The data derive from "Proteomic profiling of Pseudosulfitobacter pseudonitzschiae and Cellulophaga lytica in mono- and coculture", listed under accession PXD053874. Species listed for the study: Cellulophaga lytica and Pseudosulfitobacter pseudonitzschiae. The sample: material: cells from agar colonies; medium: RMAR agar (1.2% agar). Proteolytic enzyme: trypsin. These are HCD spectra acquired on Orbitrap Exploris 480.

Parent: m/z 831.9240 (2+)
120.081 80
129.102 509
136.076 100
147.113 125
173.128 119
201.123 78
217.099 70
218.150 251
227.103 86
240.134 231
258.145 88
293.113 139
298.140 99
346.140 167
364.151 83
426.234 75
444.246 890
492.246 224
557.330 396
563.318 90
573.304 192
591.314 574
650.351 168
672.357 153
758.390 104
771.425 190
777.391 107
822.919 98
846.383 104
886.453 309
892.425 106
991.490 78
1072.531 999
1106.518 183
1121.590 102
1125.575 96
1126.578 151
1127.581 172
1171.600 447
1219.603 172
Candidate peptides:
#1 FSEKVWDVDLPEAK (99%)
Modified residues: none
Calculated monoisotopic mass: 1661.8301 Da
Cleavages seen: 11 of 13
Observed mass: 1661.833 Da
Labelled peaks:
147.11 y1
218.15 y2
444.25 y4
557.33 y5
672.36 y6
771.43 y7
886.45 y8
1072.53 y9
1171.60 y10
650.35 y11^2
758.39 y13^2
364.15 b3
492.25 b4
591.31 b5
777.39 b6
892.43 b7
991.49 b8
1106.52 b9
1219.60 b10
129.10 y1-H2O
201.12 y2-NH3
426.23 y4-H2O
217.10 b2-H2O
346.14 b3-H2O
573.30 b5-H2O
563.32 a5
822.92 precursor-H2O^2
227.10 internal PE
240.13 internal EK-H2O
258.15 internal EK
298.14 internal PEA
120.08 F immonium